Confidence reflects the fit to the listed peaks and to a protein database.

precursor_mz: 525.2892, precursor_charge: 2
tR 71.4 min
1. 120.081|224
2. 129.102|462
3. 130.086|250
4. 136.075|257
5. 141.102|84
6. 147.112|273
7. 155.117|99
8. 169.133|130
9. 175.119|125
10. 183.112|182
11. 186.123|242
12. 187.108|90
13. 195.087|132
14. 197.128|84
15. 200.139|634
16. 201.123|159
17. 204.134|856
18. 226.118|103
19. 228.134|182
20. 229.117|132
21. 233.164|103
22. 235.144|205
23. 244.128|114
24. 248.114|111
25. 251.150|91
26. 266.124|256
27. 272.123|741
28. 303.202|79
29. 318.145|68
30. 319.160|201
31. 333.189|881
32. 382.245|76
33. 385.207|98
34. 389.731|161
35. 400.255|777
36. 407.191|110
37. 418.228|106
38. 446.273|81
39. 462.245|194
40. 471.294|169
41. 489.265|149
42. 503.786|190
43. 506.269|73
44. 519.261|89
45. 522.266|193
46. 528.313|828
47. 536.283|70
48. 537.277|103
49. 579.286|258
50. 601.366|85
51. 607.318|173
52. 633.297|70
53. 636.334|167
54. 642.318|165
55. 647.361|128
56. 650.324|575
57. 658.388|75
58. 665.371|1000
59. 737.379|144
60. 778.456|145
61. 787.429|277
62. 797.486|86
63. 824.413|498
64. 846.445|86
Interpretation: (+43.01)-DLIHGAPVGK
Match confidence: confident, 99%
Alternative assignments: none close
Error: -2.6 ppm | Matched intensity: 62% | Bonds covered: 9 of 9 | Protein match: Structural maintenance of chromosomes protein 1A (SMC1A, Q14683) | Observed mass: 1048.564 Da | Residues the ladder does not order: none
Peak labels: y1 (147.112), y2 (204.134), y3 (303.202), y4 (400.255), y5 (471.294), y6 (528.313), y7 (665.371), y7^2 (333.189), y8 (778.456), y8^2 (389.731), y9^2 (446.273), b2 (272.123), b3 (385.207), b4 (522.266), b5 (579.286), b6 (650.324), b8 (846.445), y1-18 (129.102), y1-17 (130.086), y2-18 (186.123), y2-17 (187.108), y4-18 (382.245), a2 (244.128), PV-28 internal (169.133), HG internal (195.087), PV internal (197.128), GAP internal (226.118), IH internal (251.150), HGA internal (266.124)

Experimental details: In terms of species, the sample is from Homo sapiens. The sample: run type: fraction series; strain: HEK293; material: cells; dose: 250 µg peptide; fraction: 04. Protease for the digest: trypsin. Acquired with HCD fragmentation.